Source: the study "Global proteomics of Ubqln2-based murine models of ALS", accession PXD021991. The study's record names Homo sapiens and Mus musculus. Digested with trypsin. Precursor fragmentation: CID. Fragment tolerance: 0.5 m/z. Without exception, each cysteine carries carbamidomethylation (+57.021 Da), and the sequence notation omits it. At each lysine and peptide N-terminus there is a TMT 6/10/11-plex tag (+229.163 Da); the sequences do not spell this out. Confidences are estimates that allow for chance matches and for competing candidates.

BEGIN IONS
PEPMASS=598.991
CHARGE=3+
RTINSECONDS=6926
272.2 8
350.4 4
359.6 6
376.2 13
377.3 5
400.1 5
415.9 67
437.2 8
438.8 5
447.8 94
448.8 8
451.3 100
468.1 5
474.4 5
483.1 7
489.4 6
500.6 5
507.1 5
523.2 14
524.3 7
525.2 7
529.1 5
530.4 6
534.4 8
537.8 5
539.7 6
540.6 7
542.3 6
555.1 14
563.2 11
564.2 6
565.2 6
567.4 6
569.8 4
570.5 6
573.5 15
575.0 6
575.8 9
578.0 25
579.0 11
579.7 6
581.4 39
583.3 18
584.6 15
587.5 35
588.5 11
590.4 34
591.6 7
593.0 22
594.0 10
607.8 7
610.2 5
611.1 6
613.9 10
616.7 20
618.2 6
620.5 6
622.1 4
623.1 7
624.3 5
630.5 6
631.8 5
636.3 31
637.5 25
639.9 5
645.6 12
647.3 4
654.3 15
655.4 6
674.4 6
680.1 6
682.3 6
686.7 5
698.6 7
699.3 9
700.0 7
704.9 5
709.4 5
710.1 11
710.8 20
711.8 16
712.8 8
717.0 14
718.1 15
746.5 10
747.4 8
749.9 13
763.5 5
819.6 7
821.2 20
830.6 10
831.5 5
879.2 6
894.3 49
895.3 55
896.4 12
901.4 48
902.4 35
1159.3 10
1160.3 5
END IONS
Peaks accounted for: y(2) 272.2; y(3) 400.1; y(4) 563.2; y(5) 710.1; y(7) 894.3; y(7)(2+) 447.8; y(8)(2+) 483.1; y(9)(2+) 539.7; b(4) 618.2; b(6)(2+) 415.9; b(7) 901.4; b(7)(2+) 451.3; b(10)(2+) 616.7; b(5)-18 699.3; b(9)-18(2+) 534.4; precursor-18(3+) 593.0; b(7)+i 902.4
ID: TEASVLAPSFYQPR
Match confidence: 99%
Modifications: only the fixed ones | Matched intensity: 37% | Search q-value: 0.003 | Protein match: Unconventional myosin-IXa (Myo9a, Q8C170) | Residues: 1545-1558 | Neutral mass: 1793.951 Da